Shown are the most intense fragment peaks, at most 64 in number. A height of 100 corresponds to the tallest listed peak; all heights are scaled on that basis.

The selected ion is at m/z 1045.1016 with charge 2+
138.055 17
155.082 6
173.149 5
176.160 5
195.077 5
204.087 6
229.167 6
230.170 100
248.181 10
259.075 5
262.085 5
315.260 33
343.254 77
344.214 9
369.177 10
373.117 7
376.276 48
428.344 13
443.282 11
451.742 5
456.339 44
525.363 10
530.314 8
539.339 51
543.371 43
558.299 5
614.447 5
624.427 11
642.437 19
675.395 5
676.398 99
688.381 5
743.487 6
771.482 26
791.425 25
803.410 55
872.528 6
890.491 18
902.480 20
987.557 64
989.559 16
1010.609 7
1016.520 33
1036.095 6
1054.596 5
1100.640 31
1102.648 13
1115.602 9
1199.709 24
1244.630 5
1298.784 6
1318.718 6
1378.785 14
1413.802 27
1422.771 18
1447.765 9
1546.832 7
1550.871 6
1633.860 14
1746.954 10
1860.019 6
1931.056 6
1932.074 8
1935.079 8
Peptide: (+229.16)-LISVETDIVVDHYK(+229.16) (99%)
Modifications: a TMT 6/10/11-plex tag on the N-terminus and a TMT 6/10/11-plex tag on K14; Molecular formula: C90[13C]8H159N19[15N]2O28; Mass error: +0.7 ppm; Intensity explained: 72%; Bond coverage: 13 of 13; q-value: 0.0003; Protein: Heat shock protein 75 kDa, mitochondrial (TRAP1, Q12931); Residues: 547-560; Measured neutral mass: 2088.189 Da; Residues whose order the peaks leave open: none
Explained peaks:
138.055 17 ?
155.082 6 ?
173.149 5 ?
176.160 5 ?
195.077 5 ?
204.087 6 ?
229.167 6 ?
230.170 100 intact tag
248.181 10 ?
259.075 5 ?
262.085 5 ?
315.260 33 a1
343.254 77 b1
344.214 9 ?
369.177 10 ?
373.117 7 ?
376.276 48 y1
428.344 13 a2
443.282 11 ?
451.742 5 ?
456.339 44 b2
525.363 10 b3-H2O
530.314 8 ?
539.339 51 y2
543.371 43 b3
558.299 5 ?
614.447 5 a4
624.427 11 b4-H2O
642.437 19 b4
675.395 5 ?
676.398 99 y3
688.381 5 ?
743.487 6 a5
771.482 26 b5
791.425 25 y4
803.410 55 ?
872.528 6 b6
890.491 18 y5
902.480 20 ?
987.557 64 b7
989.559 16 y6
1010.609 7 ?
1016.520 33 ?
1036.095 6 p-H2O 2+
1054.596 5 ?
1100.640 31 b8
1102.648 13 y7
1115.602 9 ?
1199.709 24 b9
1244.630 5 ?
1298.784 6 b10
1318.718 6 y9
1378.785 14 ?
1413.802 27 b11
1422.771 18 ?
1447.765 9 y10
1546.832 7 y11
1550.871 6 b12
1633.860 14 y12
1746.954 10 y13
1860.019 6 ?
1931.056 6 ?
1932.074 8 ?
1935.079 8 ?

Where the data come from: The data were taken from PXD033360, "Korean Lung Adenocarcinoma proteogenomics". The sample was obtained from Homo sapiens. Recorded for this sample: material: lung tissue; clinical group: never-smoker lung adenocarcinoma without EGFR or ALK alteration; extract: tryptic peptides, high-pH reversed-phase fraction, global proteome; fraction: 20. The enzyme used for digestion was trypsin. The spectra come from Q Exactive, and fragmentation was by HCD.